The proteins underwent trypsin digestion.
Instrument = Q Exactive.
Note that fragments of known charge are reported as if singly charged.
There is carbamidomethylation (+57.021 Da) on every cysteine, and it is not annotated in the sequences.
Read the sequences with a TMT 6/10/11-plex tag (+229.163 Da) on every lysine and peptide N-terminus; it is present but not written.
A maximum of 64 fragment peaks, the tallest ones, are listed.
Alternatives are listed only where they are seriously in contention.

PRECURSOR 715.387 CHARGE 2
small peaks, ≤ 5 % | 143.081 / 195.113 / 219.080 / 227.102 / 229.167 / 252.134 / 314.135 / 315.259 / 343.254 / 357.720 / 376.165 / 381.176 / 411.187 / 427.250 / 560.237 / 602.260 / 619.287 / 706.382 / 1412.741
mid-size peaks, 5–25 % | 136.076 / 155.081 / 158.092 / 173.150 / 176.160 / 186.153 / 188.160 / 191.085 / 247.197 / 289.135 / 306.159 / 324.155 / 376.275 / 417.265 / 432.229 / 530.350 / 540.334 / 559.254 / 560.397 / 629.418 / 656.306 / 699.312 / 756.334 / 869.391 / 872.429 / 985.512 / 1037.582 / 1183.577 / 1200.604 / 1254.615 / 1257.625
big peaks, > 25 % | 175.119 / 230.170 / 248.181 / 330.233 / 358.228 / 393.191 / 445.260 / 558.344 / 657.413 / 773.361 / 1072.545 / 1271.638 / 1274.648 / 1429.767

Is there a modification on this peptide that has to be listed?
No, nothing to report.

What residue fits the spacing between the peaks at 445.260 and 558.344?
Subtraction gives 113.084, which matches the residue mass of leucine or isoleucine (L/I) (113.084).

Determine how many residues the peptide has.
The peptide is 11 residues long.

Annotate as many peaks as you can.
175.119 y1, 306.159 y2, 393.191 y3, 619.287 y5, 773.361 y7, 872.429 y8, 985.512 y9, 1072.545 y10, 358.228 b1, 445.260 b2, 558.344 b3, 657.413 b4, 1037.582 b8, 158.092 y1-NH3, 289.135 y2-NH3, 376.165 y3-NH3, 602.260 y5-NH3, 699.312 y6-NH3, 756.334 y7-NH3, 427.250 b2-H2O, 540.334 b3-H2O, 330.233 a1, 417.265 a2, 530.350 a3, 629.418 a4, 706.382 p-H2O++, 1429.767 p, 155.081 internal GP, 191.085 internal SM-CO, 195.113 internal PP, 219.080 internal SM, 227.102 internal PE, 252.134 internal GPP, 314.135 internal PES, 324.155 internal PPE, 381.176 internal GPPE, 411.187 internal PPES, 230.170 tag ion

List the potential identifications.
QSLVGPPESMR
Assignment confidence: confident, 99%

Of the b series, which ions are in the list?
b1, b2, b3, b4 and b8.

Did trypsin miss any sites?
No.

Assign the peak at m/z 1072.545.
The annotation at m/z 1072.545 is y10, which stands for the last 10 residues (SLVGPPESMR), charge 1+.

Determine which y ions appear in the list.
y1, y2, y3, y5, y7, y8, y9 and y10.